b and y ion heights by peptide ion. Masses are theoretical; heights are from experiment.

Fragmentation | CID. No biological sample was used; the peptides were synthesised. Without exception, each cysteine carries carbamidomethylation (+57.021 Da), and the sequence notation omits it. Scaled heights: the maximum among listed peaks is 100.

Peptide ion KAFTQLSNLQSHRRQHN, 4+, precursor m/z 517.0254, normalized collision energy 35
174.11|0.1(b3^2+) 199.59|0.5(y3^2+) 200.14|0.6(b2) 237.47|0.1(y5^3+) 270.12|0.9(y2) 283.15|1.0(y6^3+) 288.66|4.5(b5^2+) 312.16|0.6(y7^3+)
345.20|1.9(b6^2+) 347.21|2.0(b3) 354.85|2.0(y8^3+) 388.72|6.7(b7^2+) 392.54|5.0(y9^3+) 398.18|1.3(y3) 424.22|3.4(y6^2+) 430.56|9.4(y10^3+)
445.74|3.8(b8^2+) 448.26|6.3(b4) 459.57|23.2(y11^3+) 467.74|12.7(y7^2+) 497.26|23.9(y12^3+) 502.28|9.8(b9^2+) 504.61|18.9(b13^3+) 531.77|28.2(y8^2+)
539.95|2.6(y13^3+) 554.28|0.4(y4) 556.64|1.5(b14^3+) 566.31|1.8(b10^2+) 576.31|25.2(b5) 588.31|14.5(y9^2+) 599.33|1.3(b15^3+) 622.65|11.8(y15^3+)
645.33|75.4(y10^2+) 646.33|40.0(y16^3+) 678.36|2.0(b12^2+) 688.85|100.0(y11^2+) 689.40|100.0(b6) 710.38|22.7(y5) 745.39|28.1(y12^2+) 756.41|0.4(b13^2+)
776.43|2.6(b7) 809.42|2.2(y13^2+) 834.46|1.0(b14^2+) 847.44|0.3(y6) 859.94|3.1(y14^2+) 890.47|2.4(b8) 898.49|0.1(b15^2+) 933.48|0.5(y15^2+)
934.47|0.1(y7) 1003.56|0.4(b9) 1218.65|0.1(b11)

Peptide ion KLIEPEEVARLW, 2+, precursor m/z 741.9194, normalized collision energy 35
242.19|2.1(b2) 318.18|0.7(y2) 355.27|5.5(b3) 387.22|0.1(y6^2+) 420.23|0.9(b7^2+) 469.76|0.3(b8^2+) 474.28|3.8(y3) 484.31|14.4(b4)
500.27|5.6(y8^2+) 505.28|0.2(b9^2+) 545.32|5.9(y4) 564.79|0.6(y9^2+) 581.37|0.6(b5) 583.33|10.6(b10^2+) 621.33|0.3(y10^2+) 639.87|14.4(b11^2+)
644.39|8.3(y5) 677.87|1.1(y11^2+) 710.41|3.7(b6) 773.43|7.7(y6) 839.45|3.5(b7) 902.47|3.0(y7) 938.52|2.6(b8) 999.53|100.0(y8)
1009.56|1.9(b9) 1128.57|23.7(y9) 1165.66|0.8(b10) 1241.65|22.4(y10) 1278.74|0.6(b11) 1354.74|10.6(y11)

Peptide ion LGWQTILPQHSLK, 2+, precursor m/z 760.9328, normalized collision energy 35
260.20|0.7(y2) 347.23|4.5(y3) 355.20|0.5(y6^2+) 357.19|6.8(b3) 468.29|0.6(y8^2+) 484.29|5.5(y4) 485.25|8.0(b4) 582.84|3.2(y10^2+)
586.30|7.3(b5) 612.35|0.9(y5) 631.34|2.1(b11^2+) 675.88|19.3(y11^2+) 699.38|14.3(b6) 704.39|28.1(y12^2+) 709.40|100.0(y6) 812.47|15.6(b7)
822.48|71.9(y7) 909.52|0.8(b8) 935.57|26.3(y8) 1036.61|29.8(y9) 1037.58|7.8(b9) 1164.67|6.4(y10) 1174.64|2.7(b10) 1261.67|2.7(b11)
1374.75|3.9(b12) 1407.77|0.3(y12)

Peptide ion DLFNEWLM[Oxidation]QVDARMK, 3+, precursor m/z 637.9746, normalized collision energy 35
217.63|0.3(y3^2+) 229.12|6.5(b2) 253.15|0.1(y4^2+) 278.15|0.1(y2) 310.66|0.1(y5^2+) 360.20|0.2(y6^2+) 376.19|2.0(b3) 424.23|0.3(y7^2+)
434.25|0.2(y3) 490.23|0.7(b4) 497.74|2.2(y8^2+) 505.29|0.3(y4) 554.29|3.9(y9^2+) 619.27|5.7(b5) 620.32|4.2(y5) 647.33|7.2(y10^2+)
711.85|6.4(y11^2+) 719.39|0.3(y6) 768.87|29.2(y12^2+) 805.35|0.3(b6) 817.89|1.1(b13^2+) 842.40|100.0(y13^2+) 847.45|0.2(y7) 883.41|0.7(b14^2+)
898.94|0.2(y14^2+) 918.44|0.3(b7) 994.48|0.1(y8) 1065.47|0.1(b8)

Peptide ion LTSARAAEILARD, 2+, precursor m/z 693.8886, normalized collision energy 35
215.14|0.9(b2) 290.15|2.5(y2) 302.17|1.0(b3) 336.20|0.4(b7^2+) 361.18|7.7(y3) 373.21|1.3(b4) 394.22|0.7(y7^2+) 400.72|1.6(b8^2+)
429.74|0.7(y8^2+) 457.26|5.5(b9^2+) 474.27|10.8(y4) 507.79|2.2(y9^2+) 513.80|2.6(b10^2+) 529.31|14.2(b5) 543.31|7.5(y10^2+) 549.32|3.1(b11^2+)
586.82|8.6(y11^2+) 587.35|56.1(y5) 600.35|3.9(b6) 627.37|100.0(b12^2+) 716.39|9.4(y6) 787.43|16.7(y7) 800.43|54.8(b8) 858.47|37.3(y8)
913.51|26.7(b9) 1014.57|0.9(y9) 1026.59|29.2(b10) 1085.61|0.1(y10) 1097.63|18.2(b11) 1172.64|2.6(y11) 1253.73|0.1(b12)

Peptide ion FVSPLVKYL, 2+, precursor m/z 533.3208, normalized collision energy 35
247.14|33.5(b2) 295.17|7.2(y2) 318.21|0.9(y5^2+) 334.18|23.4(b3) 366.74|6.3(y6^2+) 386.24|0.1(b7^2+) 410.25|44.7(y7^2+) 423.26|15.8(y3)
431.23|0.5(b4) 459.79|0.7(y8^2+) 467.77|7.4(b8^2+) 522.33|4.5(y4) 544.31|1.8(b5) 635.41|3.0(y5) 643.38|13.4(b6) 732.47|49.6(y6)
771.48|5.5(b7) 819.50|100.0(y7) 918.57|0.8(y8) 934.54|6.7(b8)

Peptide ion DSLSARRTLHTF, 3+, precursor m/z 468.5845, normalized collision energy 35
166.09|11.4(y1) 203.07|3.4(b2) 259.14|0.1(y4^2+) 267.13|20.2(y2) 309.67|0.3(y5^2+) 316.15|0.3(b3) 387.72|0.6(y6^2+) 393.71|4.1(b7^2+)
403.18|1.5(b4) 404.19|12.6(y3) 444.24|2.1(b8^2+) 465.77|0.1(y7^2+) 500.78|4.5(b9^2+) 501.29|3.1(y8^2+) 517.28|0.4(y4) 544.80|15.3(y9^2+)
569.31|100.0(b10^2+) 601.34|24.5(y10^2+) 618.32|3.4(y5) 619.83|27.0(b11^2+) 644.86|4.6(y11^2+) 774.43|0.1(y6) 786.42|0.2(b7) 930.53|0.1(y7)
1000.55|0.1(b9) 1001.56|0.1(y8)